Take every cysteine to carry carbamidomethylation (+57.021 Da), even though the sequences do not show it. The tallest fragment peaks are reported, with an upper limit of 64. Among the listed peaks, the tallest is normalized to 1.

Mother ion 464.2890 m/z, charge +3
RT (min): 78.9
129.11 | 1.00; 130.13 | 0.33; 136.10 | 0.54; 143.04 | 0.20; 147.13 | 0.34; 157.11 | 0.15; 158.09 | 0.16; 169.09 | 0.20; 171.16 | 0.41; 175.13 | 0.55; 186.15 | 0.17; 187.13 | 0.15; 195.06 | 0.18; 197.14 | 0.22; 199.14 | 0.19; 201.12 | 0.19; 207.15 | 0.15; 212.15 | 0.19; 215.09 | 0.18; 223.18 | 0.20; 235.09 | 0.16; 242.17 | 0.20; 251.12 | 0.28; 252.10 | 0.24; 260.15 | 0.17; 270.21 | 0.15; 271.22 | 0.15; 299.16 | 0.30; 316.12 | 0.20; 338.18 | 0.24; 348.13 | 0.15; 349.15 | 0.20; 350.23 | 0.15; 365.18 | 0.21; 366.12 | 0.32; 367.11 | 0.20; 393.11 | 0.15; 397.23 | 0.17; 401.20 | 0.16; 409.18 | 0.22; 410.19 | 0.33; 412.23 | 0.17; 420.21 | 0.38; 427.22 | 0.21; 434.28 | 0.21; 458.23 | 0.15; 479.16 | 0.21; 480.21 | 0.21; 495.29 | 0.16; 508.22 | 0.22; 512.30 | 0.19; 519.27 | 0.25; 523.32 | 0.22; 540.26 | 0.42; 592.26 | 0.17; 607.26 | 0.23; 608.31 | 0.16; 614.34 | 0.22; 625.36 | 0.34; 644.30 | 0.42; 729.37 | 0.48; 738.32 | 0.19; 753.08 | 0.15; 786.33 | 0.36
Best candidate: KGLQLLINNHLK
Match confidence: 0.99
Chemical formula: C63H111N19O16
Calculated monoisotopic mass: 1389.8456 Da
Error: -0.3 ppm
Explained intensity: 26%
Bond coverage: 9 of 11
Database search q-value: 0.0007
Precursor neutral mass: 1389.845 Da
Identified fragments:
- y1-H2O, 129.11
- y1, 147.13
- a2, 158.09
- b2-NH3, 169.09
- b2, 186.15
- y2-H2O, 242.17
- y2, 260.15
- b3, 299.16
- y3, 397.23
- b4, 427.22
- b5-NH3, 523.32
- b5, 540.26
- y5, 625.36
- y6, 738.32

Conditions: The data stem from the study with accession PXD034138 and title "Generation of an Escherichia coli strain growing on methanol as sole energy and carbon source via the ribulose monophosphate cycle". Source species: Escherichia coli. The sample: material: cells. Protein digestion was performed with trypsin. Which instrument? Orbitrap Fusion Lumos. Fragment m/z values are accurate only to about 0.5.